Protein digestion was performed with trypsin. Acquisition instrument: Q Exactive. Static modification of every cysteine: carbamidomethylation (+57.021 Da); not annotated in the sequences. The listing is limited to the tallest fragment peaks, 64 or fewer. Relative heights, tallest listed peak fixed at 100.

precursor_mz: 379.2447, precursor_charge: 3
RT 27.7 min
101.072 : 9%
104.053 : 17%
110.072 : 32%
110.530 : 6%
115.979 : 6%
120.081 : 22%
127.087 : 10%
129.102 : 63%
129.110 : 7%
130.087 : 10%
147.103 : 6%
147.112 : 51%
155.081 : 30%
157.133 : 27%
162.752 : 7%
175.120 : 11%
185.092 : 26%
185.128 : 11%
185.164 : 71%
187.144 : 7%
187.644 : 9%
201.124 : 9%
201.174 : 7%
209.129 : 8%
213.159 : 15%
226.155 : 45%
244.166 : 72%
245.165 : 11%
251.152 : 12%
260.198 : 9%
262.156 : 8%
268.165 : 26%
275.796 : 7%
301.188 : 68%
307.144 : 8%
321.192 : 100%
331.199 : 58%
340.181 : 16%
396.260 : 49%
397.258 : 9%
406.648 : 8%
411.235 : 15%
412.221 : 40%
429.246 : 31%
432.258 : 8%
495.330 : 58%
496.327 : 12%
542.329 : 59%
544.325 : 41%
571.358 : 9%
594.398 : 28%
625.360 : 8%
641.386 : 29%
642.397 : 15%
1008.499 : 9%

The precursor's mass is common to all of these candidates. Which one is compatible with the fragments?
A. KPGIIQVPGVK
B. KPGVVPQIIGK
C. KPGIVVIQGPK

Best fit: C
Matches (b and y ions) = 3 for A, 2 for B and 9 for C.

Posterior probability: 99%
Fragment assignments: y2 = 244.166; internal IV-CO = 185.164; y3 = 301.188; y1-H2O = 129.102; y5 = 542.329; b5 = 495.330; y1 = 147.112; b4 = 396.260; b2 = 226.155; y4-NH3 = 412.221; y4 = 429.246; internal PG = 155.081; b6 = 594.398; internal PGI = 268.165; internal IV = 213.159; y4-H2O = 411.235; y1-NH3 = 130.087; internal PG-CO = 127.087; imm Q = 101.072; b2-NH3 = 209.129